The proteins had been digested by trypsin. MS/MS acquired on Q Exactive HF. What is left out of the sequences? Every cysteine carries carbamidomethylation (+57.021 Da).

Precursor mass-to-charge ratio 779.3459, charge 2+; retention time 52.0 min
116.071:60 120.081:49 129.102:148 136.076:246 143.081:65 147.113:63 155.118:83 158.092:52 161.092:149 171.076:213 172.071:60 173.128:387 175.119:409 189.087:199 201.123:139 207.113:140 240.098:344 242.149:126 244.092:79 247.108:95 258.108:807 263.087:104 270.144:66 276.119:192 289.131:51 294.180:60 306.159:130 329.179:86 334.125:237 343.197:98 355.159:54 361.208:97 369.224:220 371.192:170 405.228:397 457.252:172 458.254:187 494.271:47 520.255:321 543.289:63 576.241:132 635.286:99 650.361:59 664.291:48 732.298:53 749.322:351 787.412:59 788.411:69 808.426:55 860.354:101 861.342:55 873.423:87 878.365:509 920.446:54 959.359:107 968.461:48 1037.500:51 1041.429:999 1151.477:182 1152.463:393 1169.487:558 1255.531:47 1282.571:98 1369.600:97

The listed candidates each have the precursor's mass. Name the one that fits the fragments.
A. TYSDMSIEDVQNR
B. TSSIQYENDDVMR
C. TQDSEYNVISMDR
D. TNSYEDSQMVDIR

B. How many b and y ions does each candidate match? 1 for A, 13 for B, 1 for C and 1 for D.

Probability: 99%
Annotated peaks: y1 = 175.12 | y2 = 306.16 | y3 = 405.23 | y4 = 520.26 | y5 = 635.29 | y6 = 749.32 | y7 = 878.37 | y8 = 1041.43 | y9 = 1169.49 | y10 = 1282.57 | y11 = 1369.60 | b2 = 189.09 | b3 = 276.12 | y1-NH3 = 158.09 | y2-NH3 = 289.13 | y6-NH3 = 732.30 | y7-H2O = 860.35 | y7-NH3 = 861.34 | y9-H2O = 1151.48 | y9-NH3 = 1152.46 | y9-H2O^2 = 576.24 | b2-H2O = 171.08 | b3-H2O = 258.11 | b4-H2O = 371.19 | a2 = 161.09 | internal-SI-CO = 173.13 | internal-SI = 201.12 | internal-IQ = 242.15 | internal-EN = 244.09 | internal-SIQ = 329.18 | imm Y = 136.08